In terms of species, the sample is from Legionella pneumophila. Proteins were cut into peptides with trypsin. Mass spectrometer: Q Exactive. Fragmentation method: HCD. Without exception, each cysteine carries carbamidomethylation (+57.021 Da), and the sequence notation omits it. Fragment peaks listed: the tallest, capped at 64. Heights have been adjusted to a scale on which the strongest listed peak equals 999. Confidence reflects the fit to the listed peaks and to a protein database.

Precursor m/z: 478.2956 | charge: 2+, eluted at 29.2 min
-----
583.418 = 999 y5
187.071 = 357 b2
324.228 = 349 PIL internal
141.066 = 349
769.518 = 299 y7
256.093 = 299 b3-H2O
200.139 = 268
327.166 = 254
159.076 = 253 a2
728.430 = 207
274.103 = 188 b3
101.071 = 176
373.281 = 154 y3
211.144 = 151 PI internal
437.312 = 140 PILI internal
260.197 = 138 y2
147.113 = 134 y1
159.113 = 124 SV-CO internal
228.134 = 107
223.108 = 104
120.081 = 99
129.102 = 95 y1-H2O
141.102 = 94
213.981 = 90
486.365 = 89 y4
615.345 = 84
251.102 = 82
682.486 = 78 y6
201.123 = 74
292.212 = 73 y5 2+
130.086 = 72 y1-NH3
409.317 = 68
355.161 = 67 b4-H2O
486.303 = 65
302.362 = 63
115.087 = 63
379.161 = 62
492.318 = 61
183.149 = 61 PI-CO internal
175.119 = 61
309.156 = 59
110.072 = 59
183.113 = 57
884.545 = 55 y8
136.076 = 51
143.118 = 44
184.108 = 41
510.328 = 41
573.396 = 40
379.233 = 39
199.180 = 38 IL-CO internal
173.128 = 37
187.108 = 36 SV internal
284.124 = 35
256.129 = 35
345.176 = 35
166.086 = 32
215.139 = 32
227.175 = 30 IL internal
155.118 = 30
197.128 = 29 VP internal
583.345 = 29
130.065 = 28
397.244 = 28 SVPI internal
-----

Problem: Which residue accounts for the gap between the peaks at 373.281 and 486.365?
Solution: The gap comes to 113.084. The residue that fits is leucine or isoleucine (L/I), residue mass 113.084.

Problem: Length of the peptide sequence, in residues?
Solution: 9 residues long.

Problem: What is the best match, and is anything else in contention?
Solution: ADSVPILIK [99%]

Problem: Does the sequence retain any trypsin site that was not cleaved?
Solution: Missed cleavages: none.